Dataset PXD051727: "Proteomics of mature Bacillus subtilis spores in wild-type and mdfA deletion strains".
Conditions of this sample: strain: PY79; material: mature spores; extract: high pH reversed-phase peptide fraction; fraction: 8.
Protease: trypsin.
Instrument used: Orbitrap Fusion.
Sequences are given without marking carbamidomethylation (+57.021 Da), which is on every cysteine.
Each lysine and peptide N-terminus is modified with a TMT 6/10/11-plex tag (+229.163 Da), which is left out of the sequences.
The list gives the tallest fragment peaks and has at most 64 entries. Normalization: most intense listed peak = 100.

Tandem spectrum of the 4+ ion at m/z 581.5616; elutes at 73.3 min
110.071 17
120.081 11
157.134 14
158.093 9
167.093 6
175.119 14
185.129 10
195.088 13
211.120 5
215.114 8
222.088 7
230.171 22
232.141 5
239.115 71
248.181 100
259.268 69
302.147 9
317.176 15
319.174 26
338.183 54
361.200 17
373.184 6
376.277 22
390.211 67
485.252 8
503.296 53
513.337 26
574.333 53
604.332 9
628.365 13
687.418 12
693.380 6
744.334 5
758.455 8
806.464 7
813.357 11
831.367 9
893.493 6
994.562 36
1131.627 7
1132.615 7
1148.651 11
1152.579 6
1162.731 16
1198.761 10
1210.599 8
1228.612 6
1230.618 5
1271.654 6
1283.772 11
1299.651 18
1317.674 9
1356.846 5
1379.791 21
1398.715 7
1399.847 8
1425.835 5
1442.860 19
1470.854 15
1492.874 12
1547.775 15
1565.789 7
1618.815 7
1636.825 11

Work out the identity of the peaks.
175.119,y1
232.141,y2
319.174,y3
390.211,y4
503.296,y5
574.333,y6
687.418,y7
758.455,y8
1317.674,b11
1565.789,b13
1636.825,b14
158.093,y1-NH3
215.114,y2-NH3
302.147,y3-NH3
373.184,y4-NH3
1132.615,y12-H2O
1299.651,b11-H2O
1547.775,b13-H2O
1618.815,b14-H2O
110.071,immonium H
120.081,immonium F
230.171,cleaved tag

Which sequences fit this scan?
1. THVFSGN(+0.98)SIGSFTALALASGR: 85%